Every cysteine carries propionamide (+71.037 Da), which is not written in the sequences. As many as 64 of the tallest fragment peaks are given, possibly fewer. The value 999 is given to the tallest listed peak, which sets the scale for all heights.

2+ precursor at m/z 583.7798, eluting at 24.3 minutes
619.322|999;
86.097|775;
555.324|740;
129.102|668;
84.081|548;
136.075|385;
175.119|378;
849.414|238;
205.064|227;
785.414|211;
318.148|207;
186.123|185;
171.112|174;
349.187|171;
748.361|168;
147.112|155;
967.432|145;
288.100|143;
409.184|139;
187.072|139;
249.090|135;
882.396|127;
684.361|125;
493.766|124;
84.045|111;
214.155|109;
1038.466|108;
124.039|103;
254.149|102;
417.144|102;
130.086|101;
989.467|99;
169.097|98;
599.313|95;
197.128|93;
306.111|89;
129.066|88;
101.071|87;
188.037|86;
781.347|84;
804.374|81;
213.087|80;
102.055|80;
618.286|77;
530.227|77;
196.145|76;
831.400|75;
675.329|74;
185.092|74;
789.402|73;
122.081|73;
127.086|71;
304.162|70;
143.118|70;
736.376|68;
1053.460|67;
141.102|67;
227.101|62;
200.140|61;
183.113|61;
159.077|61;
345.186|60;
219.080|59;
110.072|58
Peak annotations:
ion	m/z
y1 +R	175.12
y3 +SM[+15.9949]	409.18
y5 +PI	619.32
y6 +E	748.36
y7 +T	849.41
y9 +GM[+15.9949]	1053.46
b2 +LG	171.11
b3 +M[+15.9949]	318.15
y3-CH4SO	345.19
y5-CH4SO	555.32
y6-CH4SO	684.36
y7-CH4SO	785.41
y7-H2O	831.40
y9-CH4SO	989.47
b3-CH4SO	254.15
b5-H2O	530.23
a2	143.12
int. GM[+15.9949]T-H2O	288.10
int. GM[+15.9949]T	306.11
E-H2O immonium	84.05
L/I immonium	86.10
E immonium	102.06
Assignment: LGM[+15.9949]TEPISM[+15.9949]R [high]
Modifications: oxidation on M3 and oxidation on M9; Chemical formula: C47H83N13O17S2; Calculated mass: 1165.5471 Da; Source protein: Uncharacterized protein (PANT1444_LOCUS3472, A0A7S0E3T2); Residues: 176-185; Observed mass: 1165.545 Da; Order not shown by the fragments: P6-I7, S8-M9

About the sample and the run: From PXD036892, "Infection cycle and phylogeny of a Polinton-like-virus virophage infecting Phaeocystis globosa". Conditions of this sample: method: Q Exactive HF. enzyme=trypsin. Fragmentation type: HCD.